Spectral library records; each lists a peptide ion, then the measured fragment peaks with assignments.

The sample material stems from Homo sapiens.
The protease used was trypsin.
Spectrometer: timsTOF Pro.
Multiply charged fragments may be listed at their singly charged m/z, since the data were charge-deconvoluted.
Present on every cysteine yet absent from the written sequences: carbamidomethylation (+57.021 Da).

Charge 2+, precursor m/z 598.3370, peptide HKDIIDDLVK
266.1602 3 b2
286.1745 4
345.1837 4
353.6687 3
361.6964 2 b6^2
409.2109 3
438.1623 3
447.7356 5
460.2540 5
461.7528 5
468.7029 4
474.2917 11 y4
484.2335 4
494.2743 4 b4
494.7983 4
513.2776 3
532.7762 3
558.2426 3
572.2664 3
573.3416 4
576.2732 3
577.2925 7
580.3314 3
605.7657 3
609.3549 6
617.3433 3
686.3408 3
688.3601 7
700.3430 4
705.3348 4
705.8480 3
706.3302 8
712.3491 3
718.3304 5
722.3816 9 b6
725.3329 4
753.4197 3
759.4001 6
775.4144 3
813.4390 3
819.4005 4 b7-H2O
837.4103 12 b7
837.4280 3
849.3943 3
850.5236 4
852.3904 5
853.4046 10
866.3408 3
874.4294 7
894.3851 3
912.4955 11 y8-H2O
930.4542 2
930.5189 23 y8
932.4983 4 b8-H2O
950.4970 19 b8
966.4833 5
988.5818 3
1049.5590 7 b9
1049.5759 3
1058.6021 6 y9
1062.5280 6
1195.5735 9
1195.6689 100 prec
1196.5321 4
Match confidence: 99%

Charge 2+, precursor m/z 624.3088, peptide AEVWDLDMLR
271.1740 4 y2-NH3
286.1504 5
288.1331 2
306.1436 4
326.1282 3
344.1374 4
348.1080 4
352.1281 3
371.2345 3
387.1640 3
415.1962 2 int. EVW
419.2411 16 y3
458.2370 8
461.2229 4
466.2211 6 y7-NH3^2
467.2267 7
468.2471 3
473.2005 5
486.2389 4 b4
510.2789 8
532.2964 8
534.2684 11 y4
535.2852 7
536.2621 7
546.2569 3
567.3040 4
586.2623 5
590.3098 4
599.2602 2
615.7316 3
632.2670 4
641.3325 2
644.2828 5
647.3540 18 y5
663.8478 3
676.3974 3
708.3615 4
714.3583 5 b6
718.3793 2
731.8644 3
744.3687 7 y6-H2O
762.3828 100 y6
763.0465 5
768.4040 3
776.3771 3
788.4391 5
789.4292 4
800.1000 5
877.5284 4
878.4761 3
880.4622 4
906.5430 3
916.4663 2
920.4526 8
933.4639 2
934.5258 2
948.4637 80 y7
988.4973 3
1002.5095 4
1034.5336 2
1047.5319 17 y8
1049.5707 5
1180.5985 2
1189.5808 3
Match confidence: 99%

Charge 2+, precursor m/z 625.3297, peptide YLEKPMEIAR
240.1295 3
249.1578 4 a2
258.1431 2
277.1542 3 b2
292.2003 1
308.1609 1
328.1925 2
344.1970 2
358.1392 2
358.6900 1 y6^2
359.2389 1 y3
406.1925 4 b3
423.7362 2
443.2680 2
454.7298 2
461.2707 1
487.2510 1
534.2947 2 b4
547.2495 2
552.7750 1
600.7599 1
607.8173 1
608.2997 1
609.3090 2
619.3225 5 y5
631.3433 3 b5
670.3628 1
677.3307 1
683.2996 1
695.3369 3
716.3759 61 y6
727.3866 4
745.3857 3
762.3774 1 b6
770.4527 4
792.3573 2
809.3815 20
820.3537 1
823.4181 1
844.4698 17 y7
855.4461 3
891.4279 2 b7
908.4494 12
924.4586 1
926.4733 2
957.5406 5
973.5159 20 y8
1021.5368 12
1036.4601 1
1039.5560 1
1075.5563 1 b9
1086.5968 6 y9
1126.6112 5
1152.5724 2
1185.5826 1
1231.6226 20
1235.6975 1
1249.6617 100 prec
1254.7083 40
1272.7484 1
1273.1467 3
1273.3456 2
1273.5461 2
1812.7747 1
Match confidence: 90%